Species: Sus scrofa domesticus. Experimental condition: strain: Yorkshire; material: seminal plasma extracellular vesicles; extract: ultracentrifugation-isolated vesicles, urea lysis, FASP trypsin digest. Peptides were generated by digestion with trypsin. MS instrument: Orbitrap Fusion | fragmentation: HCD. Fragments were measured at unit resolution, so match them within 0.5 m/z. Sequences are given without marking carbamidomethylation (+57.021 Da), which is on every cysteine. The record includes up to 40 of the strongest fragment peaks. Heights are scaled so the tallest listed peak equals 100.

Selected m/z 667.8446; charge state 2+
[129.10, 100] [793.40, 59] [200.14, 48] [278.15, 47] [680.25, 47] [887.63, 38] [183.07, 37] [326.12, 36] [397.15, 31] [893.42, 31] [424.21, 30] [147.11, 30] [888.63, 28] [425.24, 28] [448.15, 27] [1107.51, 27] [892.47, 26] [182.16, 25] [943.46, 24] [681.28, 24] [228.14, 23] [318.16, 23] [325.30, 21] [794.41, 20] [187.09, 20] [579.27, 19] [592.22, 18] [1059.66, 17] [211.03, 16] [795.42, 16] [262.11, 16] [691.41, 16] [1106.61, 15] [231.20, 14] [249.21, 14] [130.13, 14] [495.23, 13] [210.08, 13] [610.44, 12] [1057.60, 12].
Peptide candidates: {"KFGDPVVQADMK": "very strong"}
Calculated mass: 1333.6700 Da
Bond coverage: 6 of 11
Observed mass: 1333.675 Da
Peak annotations: 129.10 y1-H2O; 147.11 y1; 278.15 y2; 448.15 b4; 592.22 y5; 691.41 y6; 887.63 y8; 1057.60 b10; 1059.66 y10